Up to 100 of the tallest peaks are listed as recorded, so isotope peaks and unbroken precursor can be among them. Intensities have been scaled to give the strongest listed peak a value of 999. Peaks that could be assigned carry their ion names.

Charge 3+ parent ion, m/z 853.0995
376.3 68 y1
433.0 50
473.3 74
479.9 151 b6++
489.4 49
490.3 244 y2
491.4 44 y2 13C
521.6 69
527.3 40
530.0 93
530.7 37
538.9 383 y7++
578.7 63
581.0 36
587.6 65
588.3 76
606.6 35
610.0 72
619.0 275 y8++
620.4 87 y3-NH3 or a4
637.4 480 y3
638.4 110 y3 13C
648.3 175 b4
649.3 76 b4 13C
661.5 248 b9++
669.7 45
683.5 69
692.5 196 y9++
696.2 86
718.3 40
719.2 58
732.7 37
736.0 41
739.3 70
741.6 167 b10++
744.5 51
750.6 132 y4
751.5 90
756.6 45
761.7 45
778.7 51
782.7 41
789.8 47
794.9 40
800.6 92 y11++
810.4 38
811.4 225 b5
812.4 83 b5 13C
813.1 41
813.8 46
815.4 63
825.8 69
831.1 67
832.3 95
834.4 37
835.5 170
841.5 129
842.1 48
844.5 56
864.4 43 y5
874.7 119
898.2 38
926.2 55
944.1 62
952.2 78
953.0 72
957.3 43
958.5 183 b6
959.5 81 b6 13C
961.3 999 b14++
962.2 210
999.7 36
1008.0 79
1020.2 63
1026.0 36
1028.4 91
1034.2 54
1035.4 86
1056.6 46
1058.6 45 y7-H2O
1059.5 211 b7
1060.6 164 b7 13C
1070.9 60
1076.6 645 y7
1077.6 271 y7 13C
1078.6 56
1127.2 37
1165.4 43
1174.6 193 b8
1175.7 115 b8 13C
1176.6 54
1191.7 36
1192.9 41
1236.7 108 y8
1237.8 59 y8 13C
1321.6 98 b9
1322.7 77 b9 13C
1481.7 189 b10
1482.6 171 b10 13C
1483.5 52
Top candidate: [+229.1629]-AAYIYFTDFC[+57.0215]PDNLFNK[+229.1629]
Chance of being right: 99%
Mods: a TMT 6/10/11-plex tag on the N-terminus, carbamidomethylation on C10 and a TMT 6/10/11-plex tag on K17
Formula: C115[13C]8H175N23[15N]2O32S
Theoretical neutral mass: 2556.2765 Da
Intensity explained: 63%
Backbone bonds with an ion: 12 of 16
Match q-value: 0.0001
Protein match: Syntaxin-binding protein 3 (STXBP3, O00186)
Protein positions: 105-121
Observed mass: 2556.277 Da
Residues the ladder does not order: A1-I4, P11-D12

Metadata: organism=Homo sapiens. Sample details: fraction: 5. Digestion enzyme: trypsin. These are CID spectra acquired on Orbitrap Fusion Lumos. Fragments were measured at unit resolution, so match them within 0.5 m/z.